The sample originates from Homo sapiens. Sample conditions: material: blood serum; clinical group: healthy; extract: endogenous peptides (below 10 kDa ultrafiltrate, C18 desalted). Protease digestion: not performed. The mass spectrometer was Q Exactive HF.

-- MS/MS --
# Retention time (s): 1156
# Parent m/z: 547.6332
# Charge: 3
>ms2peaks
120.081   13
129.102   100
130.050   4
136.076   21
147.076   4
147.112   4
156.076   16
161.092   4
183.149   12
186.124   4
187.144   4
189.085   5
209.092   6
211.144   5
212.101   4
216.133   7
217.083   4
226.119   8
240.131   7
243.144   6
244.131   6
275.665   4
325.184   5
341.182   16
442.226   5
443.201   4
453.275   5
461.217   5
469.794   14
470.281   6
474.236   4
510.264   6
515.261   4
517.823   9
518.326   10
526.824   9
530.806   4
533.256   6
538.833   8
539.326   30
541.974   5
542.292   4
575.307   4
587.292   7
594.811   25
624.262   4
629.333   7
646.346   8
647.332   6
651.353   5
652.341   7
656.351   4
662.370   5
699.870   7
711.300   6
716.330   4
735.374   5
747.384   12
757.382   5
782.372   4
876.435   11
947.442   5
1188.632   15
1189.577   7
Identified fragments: 147.11: y1 +K; 533.26: y4 +EQE; 646.35: y5 +I; 747.38: y6 +T; 876.44: y7 +E; 1188.63: y10 +PSK; 594.81: y10++; 651.35: y11++ +L; 699.87: y12++ +P; 243.14: b2 +KN; 453.28: b4 +PL; 129.10: y1-H2O; 226.12: b2-NH3
Proposed peptide: KNPLPSKETIEQEK, probability 99%
Mods: none | Theoretical neutral mass: 1639.8781 Da | Mass error: -0.2 ppm | Bond coverage: 8 of 13 | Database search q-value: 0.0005 | Protein: Thymosin beta-4 (TMSB4X, P62328) | Position in protein: 26-39 | Protein's organism: Homo sapiens | Precursor neutral mass: 1639.878 Da